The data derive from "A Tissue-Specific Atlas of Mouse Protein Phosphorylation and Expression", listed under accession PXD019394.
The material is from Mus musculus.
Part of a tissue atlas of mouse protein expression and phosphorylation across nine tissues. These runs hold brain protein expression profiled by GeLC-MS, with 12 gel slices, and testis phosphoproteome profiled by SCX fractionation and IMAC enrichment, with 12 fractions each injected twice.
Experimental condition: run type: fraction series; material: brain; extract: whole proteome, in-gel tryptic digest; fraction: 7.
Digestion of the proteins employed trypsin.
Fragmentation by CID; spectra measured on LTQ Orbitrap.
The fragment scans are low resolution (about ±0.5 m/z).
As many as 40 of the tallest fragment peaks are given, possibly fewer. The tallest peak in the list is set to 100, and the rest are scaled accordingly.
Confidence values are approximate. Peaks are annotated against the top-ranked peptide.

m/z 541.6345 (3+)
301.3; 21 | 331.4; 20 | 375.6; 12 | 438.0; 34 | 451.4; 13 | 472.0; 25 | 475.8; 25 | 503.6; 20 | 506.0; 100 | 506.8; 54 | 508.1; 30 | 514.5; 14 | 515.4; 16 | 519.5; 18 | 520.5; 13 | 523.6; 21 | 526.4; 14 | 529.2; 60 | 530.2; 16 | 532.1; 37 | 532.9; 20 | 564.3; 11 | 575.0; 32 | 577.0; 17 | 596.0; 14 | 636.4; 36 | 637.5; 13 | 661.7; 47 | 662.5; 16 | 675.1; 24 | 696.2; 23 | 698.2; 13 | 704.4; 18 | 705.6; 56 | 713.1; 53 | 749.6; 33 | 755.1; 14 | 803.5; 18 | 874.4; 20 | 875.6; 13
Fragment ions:
y3: 301.3
y7++: 375.6
b8++: 438.0
b5: 532.1
y11++: 575.0
y6: 636.4
y6 isotope: 637.5
b12++: 661.7
b6: 704.4
y13++: 713.1
y7: 749.6
b7: 803.5
b8: 874.4
b8 isotope: 875.6
Putative peptide: TPYLGD(cam)VAIVVHPGK, more likely than not, 70%; else other, less likely, 30%